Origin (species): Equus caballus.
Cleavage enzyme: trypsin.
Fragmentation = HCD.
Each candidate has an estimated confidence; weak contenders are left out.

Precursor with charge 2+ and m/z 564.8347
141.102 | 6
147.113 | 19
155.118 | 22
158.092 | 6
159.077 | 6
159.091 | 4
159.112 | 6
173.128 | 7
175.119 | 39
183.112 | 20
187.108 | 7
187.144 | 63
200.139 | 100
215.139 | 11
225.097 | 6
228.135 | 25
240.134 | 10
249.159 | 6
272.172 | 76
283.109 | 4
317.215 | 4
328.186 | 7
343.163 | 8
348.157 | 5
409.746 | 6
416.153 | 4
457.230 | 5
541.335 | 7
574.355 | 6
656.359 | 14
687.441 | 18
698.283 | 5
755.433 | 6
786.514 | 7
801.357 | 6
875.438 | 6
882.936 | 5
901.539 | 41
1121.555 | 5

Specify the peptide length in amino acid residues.
Residue count: 10.

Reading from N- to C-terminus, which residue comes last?
That is lysine (K).

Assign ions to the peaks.
200.139 a2
901.539 y8
228.135 b2
147.113 y1
687.441 y6
343.163 b3
328.186 int. IDV
786.514 y7
574.355 y5
457.230 int. DVLE
317.215 y3

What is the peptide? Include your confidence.
NIDVLEKAVK
Assignment confidence: near certain, 99%

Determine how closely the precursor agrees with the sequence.
Calc. m/z 564.8348, error -0.2 ppm.

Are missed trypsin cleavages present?
Yes, 1: after K7.

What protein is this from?
CN hydrolase domain-containing protein (A0A9L0RVT4), residues 57 to 66; number of other genes with the same peptide: 2.